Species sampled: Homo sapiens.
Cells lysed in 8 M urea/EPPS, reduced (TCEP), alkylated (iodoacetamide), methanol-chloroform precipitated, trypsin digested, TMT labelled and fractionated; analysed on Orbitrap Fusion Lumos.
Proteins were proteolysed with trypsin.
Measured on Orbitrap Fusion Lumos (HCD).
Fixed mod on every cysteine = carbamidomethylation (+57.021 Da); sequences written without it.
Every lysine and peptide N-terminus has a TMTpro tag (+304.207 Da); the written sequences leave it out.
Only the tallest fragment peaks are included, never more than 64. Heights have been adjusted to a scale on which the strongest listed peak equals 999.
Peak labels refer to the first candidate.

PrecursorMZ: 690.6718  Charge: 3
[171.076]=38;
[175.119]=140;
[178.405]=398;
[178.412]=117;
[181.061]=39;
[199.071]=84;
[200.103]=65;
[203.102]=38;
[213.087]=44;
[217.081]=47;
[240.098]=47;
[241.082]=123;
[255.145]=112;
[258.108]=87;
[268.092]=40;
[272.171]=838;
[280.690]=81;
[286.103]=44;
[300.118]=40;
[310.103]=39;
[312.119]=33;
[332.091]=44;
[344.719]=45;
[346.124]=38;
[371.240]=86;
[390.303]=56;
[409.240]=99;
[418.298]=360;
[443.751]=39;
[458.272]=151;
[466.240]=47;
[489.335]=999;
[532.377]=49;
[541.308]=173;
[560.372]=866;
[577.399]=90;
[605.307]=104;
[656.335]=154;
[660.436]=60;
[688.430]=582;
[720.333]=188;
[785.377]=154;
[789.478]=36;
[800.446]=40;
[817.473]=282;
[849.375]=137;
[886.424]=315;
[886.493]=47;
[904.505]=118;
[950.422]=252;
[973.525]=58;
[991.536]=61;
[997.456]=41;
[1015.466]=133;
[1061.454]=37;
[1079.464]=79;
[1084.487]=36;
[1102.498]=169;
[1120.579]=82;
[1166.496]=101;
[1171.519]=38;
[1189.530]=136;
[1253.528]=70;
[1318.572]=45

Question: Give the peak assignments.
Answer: 175.119: y_1; 199.071: internal-ES-H2O; 200.103: internal-AQ; 217.081: internal-ES; 240.098: internal-QE-H2O; 255.145: y_2-NH3; 258.108: internal-QE; 272.171: y_2; 346.124: internal-TED; 371.240: y_3; 390.303: a_1; 418.298: b_1; 458.272: y_4; 489.335: b_2; 532.377: a_3; 541.308: y_5-CH4SO; 560.372: b_3; 605.307: y_5; 656.335: y_6-CH4SO; 660.436: a_4; 688.430: b_4; 720.333: y_6; 785.377: y_7-CH4SO; 789.478: a_5; 800.446: b_5-NH3; 817.473: b_5; 849.375: y_7; 886.424: y_8-CH4SO; 886.493: b_6-H2O; 904.505: b_6; 950.422: y_8; 973.525: b_7-H2O; 991.536: b_7; 1015.466: y_9-CH4SO; 1061.454: y_9-H2O; 1079.464: y_9; 1102.498: y_10-CH4SO; 1120.579: b_8; 1166.496: y_10; 1189.530: y_11-CH4SO; 1253.528: y_11; 1318.572: y_12-CH4SO

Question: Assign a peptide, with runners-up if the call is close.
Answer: LAAQESSETEDM[Oxidation]SVPR (confident, 99%)

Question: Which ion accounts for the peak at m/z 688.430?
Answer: The annotation at m/z 688.430 is b_4, which stands for the first 4 residues (LAAQ), charge 1+.

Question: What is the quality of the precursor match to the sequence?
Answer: Referenced to the computed m/z of 690.6709, the error is +1.4 ppm.